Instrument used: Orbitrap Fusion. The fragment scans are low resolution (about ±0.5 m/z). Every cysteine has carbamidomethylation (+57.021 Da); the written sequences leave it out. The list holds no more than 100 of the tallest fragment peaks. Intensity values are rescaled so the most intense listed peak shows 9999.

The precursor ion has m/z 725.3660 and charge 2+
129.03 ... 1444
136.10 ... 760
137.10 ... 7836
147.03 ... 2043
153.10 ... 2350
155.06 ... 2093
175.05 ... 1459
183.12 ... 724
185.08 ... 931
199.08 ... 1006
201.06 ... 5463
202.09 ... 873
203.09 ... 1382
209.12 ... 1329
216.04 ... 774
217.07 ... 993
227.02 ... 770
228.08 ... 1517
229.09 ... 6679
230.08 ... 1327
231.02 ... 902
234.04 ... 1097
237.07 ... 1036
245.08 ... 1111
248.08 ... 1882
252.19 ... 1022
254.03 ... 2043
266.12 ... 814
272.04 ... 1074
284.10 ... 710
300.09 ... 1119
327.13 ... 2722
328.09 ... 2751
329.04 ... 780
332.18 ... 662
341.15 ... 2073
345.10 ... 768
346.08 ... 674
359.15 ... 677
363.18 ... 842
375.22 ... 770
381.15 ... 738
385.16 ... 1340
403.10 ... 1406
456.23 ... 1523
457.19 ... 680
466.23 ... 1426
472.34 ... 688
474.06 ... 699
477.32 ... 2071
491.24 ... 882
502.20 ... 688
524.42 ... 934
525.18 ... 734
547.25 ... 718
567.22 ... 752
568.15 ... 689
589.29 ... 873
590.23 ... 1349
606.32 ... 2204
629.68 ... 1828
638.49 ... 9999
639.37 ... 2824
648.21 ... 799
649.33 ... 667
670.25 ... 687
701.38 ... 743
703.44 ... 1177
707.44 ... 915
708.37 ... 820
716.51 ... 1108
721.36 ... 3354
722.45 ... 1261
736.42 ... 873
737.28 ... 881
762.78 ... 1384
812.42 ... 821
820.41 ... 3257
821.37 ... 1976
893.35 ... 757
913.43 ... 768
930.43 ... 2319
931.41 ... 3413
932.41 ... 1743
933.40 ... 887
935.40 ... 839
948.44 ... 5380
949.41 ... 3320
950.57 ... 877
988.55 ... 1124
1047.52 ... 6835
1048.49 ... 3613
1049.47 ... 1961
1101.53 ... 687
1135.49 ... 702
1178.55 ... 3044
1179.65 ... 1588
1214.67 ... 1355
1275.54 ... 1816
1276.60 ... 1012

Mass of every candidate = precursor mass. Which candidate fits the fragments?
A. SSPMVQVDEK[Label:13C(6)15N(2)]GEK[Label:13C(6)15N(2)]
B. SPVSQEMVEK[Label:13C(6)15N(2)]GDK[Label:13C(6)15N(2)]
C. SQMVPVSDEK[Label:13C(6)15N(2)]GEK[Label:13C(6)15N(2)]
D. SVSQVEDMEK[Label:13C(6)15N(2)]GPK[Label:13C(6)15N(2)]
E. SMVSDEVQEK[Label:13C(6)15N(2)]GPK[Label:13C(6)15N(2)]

Choice A, SSPMVQVDEK[Label:13C(6)15N(2)]GEK[Label:13C(6)15N(2)]. Matched b and y ions per candidate: 19 for A, 6 for B, 8 for C, 8 for D and 7 for E.

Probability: 0.99
What each peak is:
y1-H2O 137.10
a2 147.03
y1 155.06
b2 175.05
b3-H2O 254.03
y2-H2O 266.12
b3 272.04
y2 284.10
y3 341.15
a4 375.22
b4-H2O 385.16
b4 403.10
y4 477.32
b5 502.20
y9++ 524.42
y5-NH3 589.29
y5 606.32
y11++ 638.49
a7 701.38
precursor-H2O++ 716.51
y6 721.36
y6 isotope 722.45
y7 820.41
y7 isotope 821.37
y8-H2O 930.43
y8-NH3 931.41
y8-NH3 isotope 932.41
y8 948.44
y8 isotope 949.41
y9 1047.52
y9 isotope 1048.49
y10 1178.55
y10 isotope 1179.65
y11 1275.54
y11 isotope 1276.60